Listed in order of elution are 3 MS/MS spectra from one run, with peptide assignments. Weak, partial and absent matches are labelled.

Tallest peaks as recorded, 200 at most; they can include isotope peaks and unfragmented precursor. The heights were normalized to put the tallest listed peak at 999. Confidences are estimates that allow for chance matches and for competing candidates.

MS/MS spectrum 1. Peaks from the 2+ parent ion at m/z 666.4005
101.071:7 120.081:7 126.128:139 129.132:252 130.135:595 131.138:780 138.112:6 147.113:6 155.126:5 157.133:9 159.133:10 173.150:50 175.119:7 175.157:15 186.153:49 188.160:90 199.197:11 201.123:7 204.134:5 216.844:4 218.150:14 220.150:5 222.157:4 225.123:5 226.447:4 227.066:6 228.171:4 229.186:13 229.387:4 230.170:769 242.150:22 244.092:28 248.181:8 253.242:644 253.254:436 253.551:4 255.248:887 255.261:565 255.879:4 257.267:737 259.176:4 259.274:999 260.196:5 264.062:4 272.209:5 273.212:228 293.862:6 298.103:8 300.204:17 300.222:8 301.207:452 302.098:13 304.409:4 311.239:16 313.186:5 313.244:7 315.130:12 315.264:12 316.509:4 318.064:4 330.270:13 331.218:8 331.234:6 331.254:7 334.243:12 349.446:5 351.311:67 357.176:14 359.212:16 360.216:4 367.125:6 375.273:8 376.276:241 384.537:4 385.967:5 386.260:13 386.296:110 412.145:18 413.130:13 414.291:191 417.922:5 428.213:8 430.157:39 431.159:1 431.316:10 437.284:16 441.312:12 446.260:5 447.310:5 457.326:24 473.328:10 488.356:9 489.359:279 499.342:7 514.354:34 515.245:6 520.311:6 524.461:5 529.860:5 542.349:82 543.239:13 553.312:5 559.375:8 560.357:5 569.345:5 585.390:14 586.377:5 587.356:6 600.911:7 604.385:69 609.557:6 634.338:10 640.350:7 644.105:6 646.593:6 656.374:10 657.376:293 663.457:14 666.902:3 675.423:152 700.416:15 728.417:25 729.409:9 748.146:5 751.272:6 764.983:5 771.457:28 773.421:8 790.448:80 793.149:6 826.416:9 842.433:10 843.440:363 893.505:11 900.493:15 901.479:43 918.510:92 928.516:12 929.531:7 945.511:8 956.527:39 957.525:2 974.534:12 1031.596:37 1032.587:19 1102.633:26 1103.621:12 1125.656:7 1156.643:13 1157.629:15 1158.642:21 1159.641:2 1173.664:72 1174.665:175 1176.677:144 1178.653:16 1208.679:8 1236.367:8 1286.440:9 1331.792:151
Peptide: not identified
Observed mass: 1330.786 Da

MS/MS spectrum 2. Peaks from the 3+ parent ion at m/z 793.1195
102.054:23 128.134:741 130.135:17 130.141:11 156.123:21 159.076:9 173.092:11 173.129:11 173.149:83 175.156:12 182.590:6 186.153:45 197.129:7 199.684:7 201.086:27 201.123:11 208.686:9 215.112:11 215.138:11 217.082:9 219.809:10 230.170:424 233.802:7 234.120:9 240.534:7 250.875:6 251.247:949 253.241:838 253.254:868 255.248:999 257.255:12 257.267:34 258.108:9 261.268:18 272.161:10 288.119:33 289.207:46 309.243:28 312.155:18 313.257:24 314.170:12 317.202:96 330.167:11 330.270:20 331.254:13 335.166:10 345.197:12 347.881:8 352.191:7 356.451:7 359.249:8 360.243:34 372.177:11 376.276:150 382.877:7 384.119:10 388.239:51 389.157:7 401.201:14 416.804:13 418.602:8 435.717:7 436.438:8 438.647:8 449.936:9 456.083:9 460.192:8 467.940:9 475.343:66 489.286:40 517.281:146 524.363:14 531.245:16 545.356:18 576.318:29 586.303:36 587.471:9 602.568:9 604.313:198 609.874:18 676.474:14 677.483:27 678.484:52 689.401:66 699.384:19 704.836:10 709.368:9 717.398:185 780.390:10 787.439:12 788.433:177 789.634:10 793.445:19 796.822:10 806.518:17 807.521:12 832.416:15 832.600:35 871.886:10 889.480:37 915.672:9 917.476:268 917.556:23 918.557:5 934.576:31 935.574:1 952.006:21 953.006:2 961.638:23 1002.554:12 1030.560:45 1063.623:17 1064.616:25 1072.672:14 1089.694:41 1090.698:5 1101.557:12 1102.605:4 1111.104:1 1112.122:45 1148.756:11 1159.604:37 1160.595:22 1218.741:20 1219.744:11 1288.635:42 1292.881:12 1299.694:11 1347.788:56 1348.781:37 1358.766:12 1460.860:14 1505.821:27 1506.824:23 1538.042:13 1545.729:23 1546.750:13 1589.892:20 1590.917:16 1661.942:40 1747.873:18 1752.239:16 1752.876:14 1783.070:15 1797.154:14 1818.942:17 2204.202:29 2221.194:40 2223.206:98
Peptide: unassigned
Observed mass: 2376.337 Da

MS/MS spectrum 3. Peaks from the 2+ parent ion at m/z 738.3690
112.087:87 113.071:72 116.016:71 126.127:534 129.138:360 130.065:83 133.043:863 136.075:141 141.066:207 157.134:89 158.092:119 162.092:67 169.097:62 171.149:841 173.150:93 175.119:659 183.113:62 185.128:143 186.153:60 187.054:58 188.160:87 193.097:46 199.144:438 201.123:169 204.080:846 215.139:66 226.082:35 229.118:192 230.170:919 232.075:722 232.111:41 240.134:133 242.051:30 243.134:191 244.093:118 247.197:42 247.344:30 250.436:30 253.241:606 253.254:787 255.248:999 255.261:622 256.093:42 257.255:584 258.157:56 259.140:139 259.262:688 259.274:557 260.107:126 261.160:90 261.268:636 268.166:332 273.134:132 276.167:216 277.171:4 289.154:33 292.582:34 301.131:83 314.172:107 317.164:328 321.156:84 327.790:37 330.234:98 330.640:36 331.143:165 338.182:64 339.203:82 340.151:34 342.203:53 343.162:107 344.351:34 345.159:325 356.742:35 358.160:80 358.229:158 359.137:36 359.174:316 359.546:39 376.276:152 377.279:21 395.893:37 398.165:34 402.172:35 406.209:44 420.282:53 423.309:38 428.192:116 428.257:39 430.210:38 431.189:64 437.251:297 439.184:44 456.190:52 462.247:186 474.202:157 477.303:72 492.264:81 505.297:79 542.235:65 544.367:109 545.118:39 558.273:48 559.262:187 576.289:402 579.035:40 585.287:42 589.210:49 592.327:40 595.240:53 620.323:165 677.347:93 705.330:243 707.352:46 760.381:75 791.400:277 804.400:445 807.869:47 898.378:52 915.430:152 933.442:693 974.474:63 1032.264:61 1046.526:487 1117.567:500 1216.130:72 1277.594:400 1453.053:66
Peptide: VVC[+57.0215]AIEVENWTR
ID confidence: near certain, 99%
PTMs: carbamidomethylation on C3
Error: -0.3 ppm
Explained intensity: 39%
Backbone bonds with an ion: 10 of 11
Organism: Mytilus galloprovincialis
Observed mass: 1474.723 Da
Stretches of unproven order: none
Annotated peaks: [(175.119, "y1"), (276.167, "y2"), (462.247, "y3"), (576.289, "y4"), (705.330, "y5"), (804.400, "y6"), (933.442, "y7"), (1046.526, "y8"), (1117.567, "y9"), (1277.594, "y10"), (199.144, "b2"), (359.174, "b3"), (430.210, "b4"), (158.092, "y1-NH3"), (258.157, "y2-H2O"), (259.140, "y2-NH3"), (558.273, "y4-H2O"), (559.262, "y4-NH3"), (915.430, "y7-H2O"), (171.149, "a2"), (314.172, "internal AIE"), (331.143, "internal VC[+57.0215]A"), (340.151, "internal EVE-H2O"), (342.203, "internal IEV"), (343.162, "internal VEN"), (345.159, "internal C[+57.0215]AI"), (358.160, "internal EVE"), (474.202, "internal C[+57.0215]AIE"), (112.087, "R-NH3 immonium"), (133.043, "C(cam) immonium"), (126.127, "reporter"), (129.138, "reporter"), (277.171, "y2 isotope")]

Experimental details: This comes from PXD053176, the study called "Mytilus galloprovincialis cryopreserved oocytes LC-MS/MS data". The sample under study is from Mytilus galloprovincialis. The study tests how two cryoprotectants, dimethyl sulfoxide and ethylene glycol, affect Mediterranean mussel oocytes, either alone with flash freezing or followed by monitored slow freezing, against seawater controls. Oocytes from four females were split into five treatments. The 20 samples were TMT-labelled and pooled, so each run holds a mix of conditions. Experimental condition: material: oocytes; multiplexed conditions: seawater control, DMSO 1.5 M, ethylene glycol 1.5 M, each cryoprotectant with flash freezing or monitored slow freezing; fraction: 3. Enzyme: trypsin. Tandem mass spectra were obtained on LTQ Orbitrap Elite.